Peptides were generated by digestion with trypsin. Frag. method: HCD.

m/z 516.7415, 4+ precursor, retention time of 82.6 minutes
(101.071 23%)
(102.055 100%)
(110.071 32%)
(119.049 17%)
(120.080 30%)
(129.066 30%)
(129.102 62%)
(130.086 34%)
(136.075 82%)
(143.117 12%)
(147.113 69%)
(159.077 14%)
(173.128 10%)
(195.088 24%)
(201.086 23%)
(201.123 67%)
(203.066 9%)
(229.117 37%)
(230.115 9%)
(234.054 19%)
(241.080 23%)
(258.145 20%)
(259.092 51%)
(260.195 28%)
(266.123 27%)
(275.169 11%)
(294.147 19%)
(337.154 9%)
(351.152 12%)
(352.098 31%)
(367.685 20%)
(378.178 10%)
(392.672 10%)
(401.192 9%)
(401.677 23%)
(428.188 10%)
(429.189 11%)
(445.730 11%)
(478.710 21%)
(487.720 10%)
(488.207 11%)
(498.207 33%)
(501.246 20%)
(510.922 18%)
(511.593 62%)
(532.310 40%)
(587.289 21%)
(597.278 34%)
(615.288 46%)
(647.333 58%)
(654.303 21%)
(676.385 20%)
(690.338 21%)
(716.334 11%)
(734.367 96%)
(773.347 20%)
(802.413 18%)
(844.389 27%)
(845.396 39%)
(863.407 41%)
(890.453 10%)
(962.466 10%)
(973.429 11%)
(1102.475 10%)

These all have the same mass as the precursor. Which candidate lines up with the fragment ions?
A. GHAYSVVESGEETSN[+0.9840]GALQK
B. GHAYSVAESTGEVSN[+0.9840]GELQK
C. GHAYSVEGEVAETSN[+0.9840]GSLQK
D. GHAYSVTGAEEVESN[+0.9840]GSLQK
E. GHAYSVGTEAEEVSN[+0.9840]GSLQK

D, which is GHAYSVTGAEEVESN[+0.9840]GSLQK.

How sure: very strong
Annotation:
m/z 147.113: y1 +K
m/z 275.169: y2 +Q
m/z 532.310: y5 +GSL
m/z 647.333: y6 +N[+0.9840]
m/z 734.367: y7 +S
m/z 367.685: y7²⁺
m/z 863.407: y8 +E
m/z 962.466: y9 +V
m/z 195.088: b2 +GH
m/z 266.123: b3 +A
m/z 429.189: b4 +Y
m/z 615.288: b6 +SV
m/z 716.334: b7 +T
m/z 773.347: b8 +G
m/z 844.389: b9 +A
m/z 973.429: b10 +E
m/z 1102.475: b11 +E
m/z 129.102: y1-H2O
m/z 130.086: y1-NH3
m/z 258.145: y2-NH3
m/z 845.396: y8-H2O
m/z 498.207: b5-H2O
m/z 597.278: b6-H2O
m/z 378.178: b8-H2O²⁺
m/z 401.192: a4
m/z 587.289: a6
m/z 129.066: int GA
m/z 159.077: int TG
m/z 173.128: int VT-CO
m/z 201.086: int AE
m/z 201.123: int VT
m/z 203.066: int SN[+0.9840]
m/z 229.117: int EV
m/z 241.080: int EE-H2O
m/z 259.092: int EE
m/z 101.071: imm(Q)
m/z 102.055: imm(E)
m/z 110.071: imm(H)
m/z 136.075: imm(Y)